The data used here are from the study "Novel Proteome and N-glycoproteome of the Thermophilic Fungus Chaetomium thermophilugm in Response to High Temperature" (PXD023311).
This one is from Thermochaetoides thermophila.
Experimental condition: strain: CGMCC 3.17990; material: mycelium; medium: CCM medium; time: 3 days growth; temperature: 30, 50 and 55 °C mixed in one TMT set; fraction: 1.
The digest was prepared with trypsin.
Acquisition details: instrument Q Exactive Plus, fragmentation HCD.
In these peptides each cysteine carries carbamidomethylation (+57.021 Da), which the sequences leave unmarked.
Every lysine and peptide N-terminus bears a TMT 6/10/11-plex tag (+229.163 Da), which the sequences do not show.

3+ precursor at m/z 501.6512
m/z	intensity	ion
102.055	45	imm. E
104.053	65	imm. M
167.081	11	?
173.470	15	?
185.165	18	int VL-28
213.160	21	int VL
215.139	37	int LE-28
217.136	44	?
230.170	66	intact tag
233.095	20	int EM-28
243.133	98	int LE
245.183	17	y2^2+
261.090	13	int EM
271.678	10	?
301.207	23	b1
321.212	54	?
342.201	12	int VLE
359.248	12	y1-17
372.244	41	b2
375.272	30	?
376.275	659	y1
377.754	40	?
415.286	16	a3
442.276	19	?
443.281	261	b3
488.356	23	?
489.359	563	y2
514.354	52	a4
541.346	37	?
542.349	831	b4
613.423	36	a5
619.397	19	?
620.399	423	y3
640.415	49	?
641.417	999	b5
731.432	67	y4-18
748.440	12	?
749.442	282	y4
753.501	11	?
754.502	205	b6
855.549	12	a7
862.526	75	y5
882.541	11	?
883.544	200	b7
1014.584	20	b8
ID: AAAVVLEMIK
Estimated probability: 99%
Monoisotopic mass: 1501.9308 Da; Explained intensity: 93%; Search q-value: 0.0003; Taxon: Chaetomium thermophilum